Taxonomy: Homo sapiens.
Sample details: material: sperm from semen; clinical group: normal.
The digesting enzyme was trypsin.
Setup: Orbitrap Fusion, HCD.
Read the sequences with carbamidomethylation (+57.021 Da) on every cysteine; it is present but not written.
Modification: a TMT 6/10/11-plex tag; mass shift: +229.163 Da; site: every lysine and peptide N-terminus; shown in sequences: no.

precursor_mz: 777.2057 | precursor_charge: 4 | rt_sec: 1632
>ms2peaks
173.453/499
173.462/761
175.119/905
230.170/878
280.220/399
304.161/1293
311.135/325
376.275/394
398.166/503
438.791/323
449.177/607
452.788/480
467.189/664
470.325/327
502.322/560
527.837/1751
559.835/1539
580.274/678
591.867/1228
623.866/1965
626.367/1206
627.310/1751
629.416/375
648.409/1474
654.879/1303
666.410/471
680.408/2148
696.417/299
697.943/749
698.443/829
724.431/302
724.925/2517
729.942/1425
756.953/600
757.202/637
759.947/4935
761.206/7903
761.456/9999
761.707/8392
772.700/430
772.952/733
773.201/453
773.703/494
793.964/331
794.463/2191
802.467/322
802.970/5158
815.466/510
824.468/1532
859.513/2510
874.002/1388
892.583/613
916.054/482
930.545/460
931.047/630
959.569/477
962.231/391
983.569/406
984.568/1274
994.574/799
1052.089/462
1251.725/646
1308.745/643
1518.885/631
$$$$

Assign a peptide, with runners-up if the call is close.
KM(ox)GLVDQLVEPLGPGLKPPEER
Estimated probability: 99%

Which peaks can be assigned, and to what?
| m/z | ion |
|---|---|
| 761.456 | p-CH4SO++++ 13C |
| 761.707 | p-CH4SO++++ 13C2 |
| 761.206 | p-CH4SO++++ |
| 759.947 | y_12++ |
| 859.513 | b_18+++ |
| 794.463 | b_10++ |
| 680.408 | b_8++ |
| 623.866 | b_7++ |
| 627.310 | y_5+ |
| 559.835 | b_6++ |
| 824.468 | y_13++ |
| 729.942 | b_9++ |
| 874.002 | y_14++ |
| 654.879 | y_10++ |
| 304.161 | y_2+ |
| 984.568 | y_6+ |
| 626.367 | y_9++ |
| 175.119 | y_1+ |
| 230.170 | intact tag |
| 994.574 | y_16++ |
| 772.952 | p-NH3++++ |
| 1251.725 | y_9+ |
| 1308.745 | y_10+ |
| 1518.885 | y_12+ |
| 931.047 | y_15++ 13C |
| 502.322 | b_5++ |
| 815.466 | y_13-H2O++ |
| 452.788 | b_4++ |
| 1052.089 | y_17++ |
| 930.545 | y_15++ |
| 773.201 | p-NH3++++ 13C |
| 772.700 | p-H2O++++ |

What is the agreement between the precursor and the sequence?
The expected m/z is 777.2042, making the error +2.0 ppm.

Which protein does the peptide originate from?
Trifunctional enzyme subunit alpha, mitochondrial (HADHA, P40939), residues 214 to 235.